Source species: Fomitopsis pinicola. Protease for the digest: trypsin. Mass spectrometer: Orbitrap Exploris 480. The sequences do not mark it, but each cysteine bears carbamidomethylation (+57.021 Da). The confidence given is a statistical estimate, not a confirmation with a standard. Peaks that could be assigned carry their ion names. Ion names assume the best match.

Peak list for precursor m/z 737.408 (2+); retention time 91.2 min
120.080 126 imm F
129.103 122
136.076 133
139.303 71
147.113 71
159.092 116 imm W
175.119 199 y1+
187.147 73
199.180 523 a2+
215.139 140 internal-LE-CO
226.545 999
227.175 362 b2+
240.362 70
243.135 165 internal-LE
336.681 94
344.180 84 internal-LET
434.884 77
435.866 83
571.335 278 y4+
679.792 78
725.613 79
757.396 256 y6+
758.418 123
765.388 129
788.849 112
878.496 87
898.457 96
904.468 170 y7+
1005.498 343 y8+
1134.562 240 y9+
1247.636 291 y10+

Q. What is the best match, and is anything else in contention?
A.
  IILETFGEPLWR - 99%

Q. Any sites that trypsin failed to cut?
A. No missed cleavages.

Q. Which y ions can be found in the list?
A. y1, y4, y6, y7, y8, y9 and y10.

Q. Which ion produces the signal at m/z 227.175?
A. The peak at m/z 227.175 is b2+: the first 2 residues (II), charge 1+.

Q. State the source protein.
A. Protein kinase domain-containing protein (FOMPIDRAFT_86274, S8EUX0, Fomitopsis schrenkii), residues 495 to 506 (shared; other genes: 1).